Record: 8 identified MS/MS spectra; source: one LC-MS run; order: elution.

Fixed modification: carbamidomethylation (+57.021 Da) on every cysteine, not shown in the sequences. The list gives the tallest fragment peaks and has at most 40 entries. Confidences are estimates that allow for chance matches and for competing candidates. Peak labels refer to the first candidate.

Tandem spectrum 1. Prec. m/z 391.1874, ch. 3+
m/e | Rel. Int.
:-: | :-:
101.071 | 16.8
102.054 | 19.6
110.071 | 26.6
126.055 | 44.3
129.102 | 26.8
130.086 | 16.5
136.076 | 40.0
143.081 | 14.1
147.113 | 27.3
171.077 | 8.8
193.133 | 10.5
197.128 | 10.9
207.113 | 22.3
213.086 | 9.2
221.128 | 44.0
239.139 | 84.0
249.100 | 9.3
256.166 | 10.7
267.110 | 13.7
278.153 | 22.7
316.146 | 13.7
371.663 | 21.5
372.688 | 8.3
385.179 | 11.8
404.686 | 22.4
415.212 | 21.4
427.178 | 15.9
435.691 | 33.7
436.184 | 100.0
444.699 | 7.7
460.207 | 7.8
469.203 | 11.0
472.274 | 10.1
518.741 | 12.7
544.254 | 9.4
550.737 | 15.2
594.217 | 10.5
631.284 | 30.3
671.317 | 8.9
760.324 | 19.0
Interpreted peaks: 147.113 = y1 +K, 278.153 = y2 +M, 415.212 = y3 +H, 544.254 = y4 +E, 631.284 = y5 +S, 316.146 = y5²⁺, 760.324 = y6 +E, 444.699 = y7²⁺ +Q, 171.077 = b1 +(+42.01)-Q, 129.102 = y1-H2O, 130.086 = y1-NH3, 371.663 = y6-H2O²⁺, 435.691 = y7-H2O²⁺, 436.184 = y7-NH3²⁺, 143.081 = a1, 256.166 = a2, 385.179 = precursor-H2O³⁺, 249.100 = internal-EH-H2O, 267.110 = internal-EH, 101.071 = imm(Q), 102.054 = imm(E), 110.071 = imm(H)
Candidate: (+42.01)-QIQESEHMK (confidence 0.99)

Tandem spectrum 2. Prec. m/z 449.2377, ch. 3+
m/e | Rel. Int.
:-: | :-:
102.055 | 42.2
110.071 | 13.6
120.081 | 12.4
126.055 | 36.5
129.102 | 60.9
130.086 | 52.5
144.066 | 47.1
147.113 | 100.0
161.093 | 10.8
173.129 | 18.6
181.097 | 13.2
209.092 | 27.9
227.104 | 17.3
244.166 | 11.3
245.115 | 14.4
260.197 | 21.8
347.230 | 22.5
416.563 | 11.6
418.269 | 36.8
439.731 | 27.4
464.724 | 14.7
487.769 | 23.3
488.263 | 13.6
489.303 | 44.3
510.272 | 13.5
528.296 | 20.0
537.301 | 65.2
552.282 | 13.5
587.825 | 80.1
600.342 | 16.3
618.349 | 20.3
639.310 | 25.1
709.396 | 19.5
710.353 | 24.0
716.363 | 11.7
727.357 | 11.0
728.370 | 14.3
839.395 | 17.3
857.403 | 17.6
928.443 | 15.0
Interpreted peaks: 147.113 = y1 +K, 260.197 = y2 +I, 347.230 = y3 +S, 418.269 = y4 +A, 489.303 = y5 +A, 618.349 = y6 +E, 487.769 = y9²⁺ +REA, 537.301 = y10²⁺ +V, 587.825 = y11²⁺ +T, 728.370 = b6, 857.403 = b7 +E, 928.443 = b8 +A, 464.724 = b8²⁺, 129.102 = y1-H2O, 130.086 = y1-NH3, 600.342 = y6-H2O, 528.296 = y10-H2O²⁺, 510.272 = b4-H2O, 639.310 = b5-H2O, 710.353 = b6-H2O, 839.395 = b7-H2O, 144.066 = a1, 245.115 = a2, 102.055 = imm(E)
Candidate: (+42.01)-ETVREAEAASIK (confidence 0.99)

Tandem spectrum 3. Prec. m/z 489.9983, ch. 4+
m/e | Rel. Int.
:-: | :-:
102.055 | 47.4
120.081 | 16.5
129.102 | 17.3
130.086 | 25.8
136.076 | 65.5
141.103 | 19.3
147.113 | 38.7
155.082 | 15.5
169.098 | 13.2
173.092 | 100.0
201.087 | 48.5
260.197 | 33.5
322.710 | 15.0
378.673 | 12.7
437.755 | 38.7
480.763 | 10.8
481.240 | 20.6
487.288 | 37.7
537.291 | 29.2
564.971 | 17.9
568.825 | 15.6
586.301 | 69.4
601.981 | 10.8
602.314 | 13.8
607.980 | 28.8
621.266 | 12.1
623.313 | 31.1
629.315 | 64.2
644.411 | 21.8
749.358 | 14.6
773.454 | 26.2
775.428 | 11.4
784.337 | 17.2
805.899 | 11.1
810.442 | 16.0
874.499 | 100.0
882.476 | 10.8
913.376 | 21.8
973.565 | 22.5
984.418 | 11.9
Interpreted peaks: 147.113 = y1 +K, 260.197 = y2 +L, 644.411 = y5 +VRE, 322.710 = y5²⁺, 773.454 = y6 +E, 874.499 = y7 +T, 437.755 = y7²⁺, 973.565 = y8 +V, 487.288 = y8²⁺, 568.825 = y9²⁺ +Y, 537.291 = y13³⁺, 586.301 = y14³⁺ +M(+15.99), 629.315 = y15³⁺ +E, 201.087 = b2 +AE, 984.418 = b8, 129.102 = y1-H2O, 130.086 = y1-NH3, 173.092 = a2, 102.055 = imm(E), 136.076 = imm(Y)
Candidate: AEM(+15.99)ERSTYVTEVRELK (confidence 0.99)

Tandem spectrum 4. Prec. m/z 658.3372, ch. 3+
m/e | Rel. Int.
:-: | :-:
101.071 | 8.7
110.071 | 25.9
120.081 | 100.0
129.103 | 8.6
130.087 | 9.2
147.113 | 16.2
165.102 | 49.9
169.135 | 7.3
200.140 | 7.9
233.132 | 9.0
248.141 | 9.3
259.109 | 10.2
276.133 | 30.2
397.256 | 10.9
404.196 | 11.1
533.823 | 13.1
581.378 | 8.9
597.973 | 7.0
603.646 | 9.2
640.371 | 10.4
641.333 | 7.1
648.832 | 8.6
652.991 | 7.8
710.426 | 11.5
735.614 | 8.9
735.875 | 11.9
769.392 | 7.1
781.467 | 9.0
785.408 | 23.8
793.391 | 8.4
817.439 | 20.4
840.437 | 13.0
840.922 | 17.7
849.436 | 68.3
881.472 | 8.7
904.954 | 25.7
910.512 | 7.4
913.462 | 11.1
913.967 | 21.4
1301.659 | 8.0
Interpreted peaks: 147.113 = y1 +K, 397.256 = y3 +HL, 581.378 = y5 +IA, 710.426 = y6 +E, 781.467 = y7 +A, 910.512 = y8 +E, 735.875 = y12²⁺, 785.408 = y13²⁺ +V, 849.436 = y14²⁺ +Q, 913.462 = y15²⁺ +Q, 276.133 = b2 +FQ, 404.196 = b3 +Q, 129.103 = y1-H2O, 130.087 = y1-NH3, 817.439 = y14-CH4SO²⁺, 840.437 = y14-H2O²⁺, 840.922 = y14-NH3²⁺, 881.472 = y15-CH4SO²⁺, 259.109 = b2-NH3, 904.954 = b15-H2O²⁺, 248.141 = a2, 101.071 = imm(Q), 110.071 = imm(H), 120.081 = imm(F), 913.967 = y15²⁺ 13C
Candidate: FQQVREQM(+15.99)EAEIAHLK (confidence 0.99)

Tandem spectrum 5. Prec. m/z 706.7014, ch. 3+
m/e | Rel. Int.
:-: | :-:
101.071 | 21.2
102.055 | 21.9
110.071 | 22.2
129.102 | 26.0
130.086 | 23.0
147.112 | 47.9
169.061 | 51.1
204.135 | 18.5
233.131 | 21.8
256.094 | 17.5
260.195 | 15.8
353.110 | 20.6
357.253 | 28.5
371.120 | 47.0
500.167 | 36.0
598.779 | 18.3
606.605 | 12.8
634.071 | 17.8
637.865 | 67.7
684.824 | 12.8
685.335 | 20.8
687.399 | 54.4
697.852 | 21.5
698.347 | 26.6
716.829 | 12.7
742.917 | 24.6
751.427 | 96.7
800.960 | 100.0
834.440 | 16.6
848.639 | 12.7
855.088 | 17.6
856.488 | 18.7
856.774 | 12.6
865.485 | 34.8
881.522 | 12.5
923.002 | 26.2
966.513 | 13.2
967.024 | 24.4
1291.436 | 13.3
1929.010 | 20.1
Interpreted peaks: 147.112 = y1 +K, 260.195 = y2 +I, 357.253 = y3 +P, 637.865 = y11²⁺, 687.399 = y12²⁺ +V, 751.427 = y13²⁺ +Q, 800.960 = y14²⁺ +V, 865.485 = y15²⁺ +E, 923.002 = y16²⁺ +D, 966.513 = y17²⁺ +S, 129.102 = y1-H2O, 130.086 = y1-NH3, 742.917 = y13-NH3²⁺, 856.488 = y15-H2O²⁺, 169.061 = b2-H2O, 256.094 = b3-H2O, 371.120 = b4-H2O, 500.167 = b5-H2O, 102.055 = a1, 101.071 = imm(Q)
Candidate: (+42.01)-SGSDEVQVGQQRTFISPIK (confidence 0.99)

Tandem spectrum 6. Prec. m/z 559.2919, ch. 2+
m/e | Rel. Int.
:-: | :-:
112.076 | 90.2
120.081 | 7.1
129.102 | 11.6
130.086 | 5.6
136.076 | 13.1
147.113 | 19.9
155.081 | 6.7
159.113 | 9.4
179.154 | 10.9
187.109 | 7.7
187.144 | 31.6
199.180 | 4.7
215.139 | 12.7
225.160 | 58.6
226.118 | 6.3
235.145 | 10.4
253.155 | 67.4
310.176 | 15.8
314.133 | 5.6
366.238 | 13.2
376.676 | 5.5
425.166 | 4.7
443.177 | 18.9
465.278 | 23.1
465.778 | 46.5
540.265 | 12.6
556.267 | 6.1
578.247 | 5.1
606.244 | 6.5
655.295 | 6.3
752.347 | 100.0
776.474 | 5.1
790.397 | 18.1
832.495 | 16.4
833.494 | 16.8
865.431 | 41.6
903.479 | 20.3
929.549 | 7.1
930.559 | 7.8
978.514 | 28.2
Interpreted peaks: 147.113 = y1 +K, 310.176 = y2 +Y, 540.265 = y4 +TE, 655.295 = y5 +D, 752.347 = y6 +P, 376.676 = y6²⁺, 865.431 = y7 +L, 978.514 = y8 +L, 253.155 = b2 +(+42.01)-PL, 366.238 = b3 +L, 129.102 = y1-H2O, 130.086 = y1-NH3, 235.145 = b2-H2O, 790.397 = b7-H2O, 112.076 = a1, 225.160 = a2, 314.133 = internal-PDT, 443.177 = internal-PDTE, 606.244 = internal-PDTEY, 136.076 = imm(Y)
Candidate: (+42.01)-PLLPDTEYK (confidence 0.99)

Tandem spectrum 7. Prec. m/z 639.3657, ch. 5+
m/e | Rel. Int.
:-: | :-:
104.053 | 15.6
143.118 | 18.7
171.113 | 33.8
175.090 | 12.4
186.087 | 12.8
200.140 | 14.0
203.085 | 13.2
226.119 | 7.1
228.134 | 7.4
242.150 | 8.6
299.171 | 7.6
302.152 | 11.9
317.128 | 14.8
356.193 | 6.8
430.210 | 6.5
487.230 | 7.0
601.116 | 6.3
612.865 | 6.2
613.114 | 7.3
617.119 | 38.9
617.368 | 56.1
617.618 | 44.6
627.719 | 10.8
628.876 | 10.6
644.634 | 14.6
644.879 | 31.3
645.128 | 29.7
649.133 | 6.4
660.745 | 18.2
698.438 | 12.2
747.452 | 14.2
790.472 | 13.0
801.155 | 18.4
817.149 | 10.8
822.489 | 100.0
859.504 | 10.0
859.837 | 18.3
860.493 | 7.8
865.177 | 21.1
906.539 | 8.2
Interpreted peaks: 627.719 = y18³⁺, 660.745 = y19³⁺ +V, 698.438 = y20³⁺ +L, 747.452 = y21³⁺ +M(+15.99), 822.489 = y23³⁺ +PQ, 865.177 = y24³⁺ +Q, 171.113 = b2 +VA, 302.152 = b3 +M, 487.230 = b5 +AN, 200.140 = y2-H2O, 143.118 = a2, 228.134 = internal-VAG, 299.171 = internal-ANI, 317.128 = internal-MAN, 356.193 = internal-NIQ, 430.210 = internal-MANI, 104.053 = imm(M)
Candidate: VAMANIQPQM(+15.99)LVAGATSIARRANRILLVAK (confidence 0.90)

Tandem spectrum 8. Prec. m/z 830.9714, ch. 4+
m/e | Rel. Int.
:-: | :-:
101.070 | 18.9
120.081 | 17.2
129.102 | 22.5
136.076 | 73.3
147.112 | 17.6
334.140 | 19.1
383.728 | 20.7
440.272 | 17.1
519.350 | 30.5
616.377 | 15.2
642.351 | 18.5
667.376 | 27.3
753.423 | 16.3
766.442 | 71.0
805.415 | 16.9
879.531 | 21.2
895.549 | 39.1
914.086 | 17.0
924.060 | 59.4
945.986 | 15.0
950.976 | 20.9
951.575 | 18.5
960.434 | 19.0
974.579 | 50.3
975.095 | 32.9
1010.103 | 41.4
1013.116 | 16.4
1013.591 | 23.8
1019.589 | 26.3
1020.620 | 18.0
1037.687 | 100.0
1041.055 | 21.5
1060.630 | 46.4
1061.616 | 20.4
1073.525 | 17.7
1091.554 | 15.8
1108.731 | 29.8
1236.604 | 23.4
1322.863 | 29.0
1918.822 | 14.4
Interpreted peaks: 147.112 = y1 +K, 1037.687 = y9, 519.350 = y9²⁺, 1108.731 = y10 +A, 1322.863 = y12 +TL, 895.549 = y16²⁺, 924.060 = y17²⁺ +G, 616.377 = y17³⁺, 974.579 = y18²⁺ +T, 1010.103 = y19²⁺ +A, 1060.630 = y20²⁺ +T, 667.376 = b6, 766.442 = b7 +V, 383.728 = b7²⁺, 879.531 = b8 +I, 440.272 = b8²⁺, 129.102 = y1-H2O, 1019.589 = b10-H2O, 642.351 = b12-H2O²⁺, 1041.055 = b20-H2O²⁺, 101.070 = imm(Q), 136.076 = imm(Y)
Candidate: KPEIAQVIASYTATGPEQLTLAPGQLILIRK with an M+1 precursor (confidence 0.90)

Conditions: The sample derives from Homo sapiens. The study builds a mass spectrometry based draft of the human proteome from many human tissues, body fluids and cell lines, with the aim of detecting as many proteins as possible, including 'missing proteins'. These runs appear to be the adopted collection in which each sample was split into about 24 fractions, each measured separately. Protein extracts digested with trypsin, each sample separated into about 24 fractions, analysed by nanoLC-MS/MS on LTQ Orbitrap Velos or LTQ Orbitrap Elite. For digestion, trypsin was used. The spectra were recorded with HCD fragmentation.